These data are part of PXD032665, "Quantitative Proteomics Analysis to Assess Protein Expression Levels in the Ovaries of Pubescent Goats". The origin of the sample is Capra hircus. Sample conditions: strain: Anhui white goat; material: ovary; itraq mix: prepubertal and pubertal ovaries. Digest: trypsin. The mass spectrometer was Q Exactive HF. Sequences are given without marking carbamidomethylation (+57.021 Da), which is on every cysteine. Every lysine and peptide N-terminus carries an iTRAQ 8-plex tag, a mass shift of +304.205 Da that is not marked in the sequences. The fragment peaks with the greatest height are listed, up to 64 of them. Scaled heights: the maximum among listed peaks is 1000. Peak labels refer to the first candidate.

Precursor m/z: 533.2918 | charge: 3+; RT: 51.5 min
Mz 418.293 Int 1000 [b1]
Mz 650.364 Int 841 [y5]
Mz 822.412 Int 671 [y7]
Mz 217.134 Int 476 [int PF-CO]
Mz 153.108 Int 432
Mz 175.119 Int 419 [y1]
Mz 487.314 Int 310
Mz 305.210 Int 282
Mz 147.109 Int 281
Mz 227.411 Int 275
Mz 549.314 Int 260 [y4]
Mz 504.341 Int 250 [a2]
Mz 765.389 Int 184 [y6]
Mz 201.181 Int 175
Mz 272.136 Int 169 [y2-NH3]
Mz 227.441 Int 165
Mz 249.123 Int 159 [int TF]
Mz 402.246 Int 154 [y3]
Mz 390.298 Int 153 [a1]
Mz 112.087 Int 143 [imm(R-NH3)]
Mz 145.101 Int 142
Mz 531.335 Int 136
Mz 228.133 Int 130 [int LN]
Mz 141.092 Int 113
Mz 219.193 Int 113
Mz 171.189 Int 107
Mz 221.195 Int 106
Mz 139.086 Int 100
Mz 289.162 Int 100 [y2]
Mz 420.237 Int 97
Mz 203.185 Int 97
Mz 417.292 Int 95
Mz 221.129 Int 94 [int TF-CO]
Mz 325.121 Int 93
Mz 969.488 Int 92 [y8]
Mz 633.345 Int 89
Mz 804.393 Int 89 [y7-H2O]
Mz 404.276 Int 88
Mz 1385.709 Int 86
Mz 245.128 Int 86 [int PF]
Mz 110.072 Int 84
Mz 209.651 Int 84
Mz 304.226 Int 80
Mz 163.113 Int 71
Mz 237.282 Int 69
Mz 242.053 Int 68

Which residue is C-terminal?
The residue is arginine (R).

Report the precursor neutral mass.
It is 1596.854 Da, since (m/z − 1.00728) × 3 gives that value.

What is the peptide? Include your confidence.
LNPFGN(+0.98)TFLNR
Certainty: secure

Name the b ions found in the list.
b1.

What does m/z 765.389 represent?
m/z 765.389 represents y6, namely the last 6 residues (NTFLNR), charge 1+.